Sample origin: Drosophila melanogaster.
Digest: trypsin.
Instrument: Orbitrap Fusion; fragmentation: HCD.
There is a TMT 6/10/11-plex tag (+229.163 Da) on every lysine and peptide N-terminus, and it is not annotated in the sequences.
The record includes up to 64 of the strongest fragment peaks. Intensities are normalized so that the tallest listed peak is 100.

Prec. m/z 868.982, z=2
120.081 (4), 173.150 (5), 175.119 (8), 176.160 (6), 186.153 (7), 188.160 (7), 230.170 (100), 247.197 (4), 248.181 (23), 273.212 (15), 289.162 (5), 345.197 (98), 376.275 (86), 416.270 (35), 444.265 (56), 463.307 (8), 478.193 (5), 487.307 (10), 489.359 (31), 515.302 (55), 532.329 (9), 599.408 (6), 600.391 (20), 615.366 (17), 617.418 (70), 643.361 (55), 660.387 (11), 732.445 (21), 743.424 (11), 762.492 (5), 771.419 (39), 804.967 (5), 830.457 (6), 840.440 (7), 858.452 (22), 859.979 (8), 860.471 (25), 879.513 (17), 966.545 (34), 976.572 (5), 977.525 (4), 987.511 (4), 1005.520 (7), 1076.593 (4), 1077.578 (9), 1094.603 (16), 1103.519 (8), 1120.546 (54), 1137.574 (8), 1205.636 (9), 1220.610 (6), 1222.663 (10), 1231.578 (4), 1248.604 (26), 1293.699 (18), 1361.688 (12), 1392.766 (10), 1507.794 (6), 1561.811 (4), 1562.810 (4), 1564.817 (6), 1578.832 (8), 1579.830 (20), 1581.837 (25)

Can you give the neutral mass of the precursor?
Mass (neutral) 1735.949 Da, computed as (m/z − 1.00728) × 2.

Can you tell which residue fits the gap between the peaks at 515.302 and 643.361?
Here the gap is 128.059, a match for glutamine (Q) with its residue mass of 128.059.

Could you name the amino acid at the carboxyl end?
K, that is, lysine.

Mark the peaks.
376.275 y1+ +K, 489.359 y2+ +I, 617.418 y3+ +Q, 732.445 y4+ +D, 879.513 y5+ +F, 966.545 y6+ +S, 1094.603 y7+ +Q, 1222.663 y8+ +Q, 1293.699 y9+ +A, 1392.766 y10+ +V, 345.197 b1+ +D, 444.265 b2+ +V, 515.302 b3+ +A, 643.361 b4+ +Q, 771.419 b5+ +Q, 858.452 b6+ +S, 1005.520 b7+ +F, 1120.546 b8+ +D, 1248.604 b9+ +Q, 1361.688 b10+ +I, 599.408 y3-H2O+, 600.391 y3-NH3+, 1076.593 y7-H2O+, 1077.578 y7-NH3+, 1205.636 y8-NH3+, 840.440 b6-H2O+, 987.511 b7-H2O+, 1103.519 b8-NH3+, 1231.578 b9-NH3+, 416.270 a2+, 487.307 a3+, 615.366 a4+, 743.424 a5+, 830.457 a6+, 977.525 a7+, 1220.610 a9+, 859.979 precursor-H2O++, 860.471 precursor-NH3++, 478.193 int QSFD, 120.081 imm. F, 230.170 tag ion

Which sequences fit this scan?
DVAQQSFDQIK (prob. 0.99)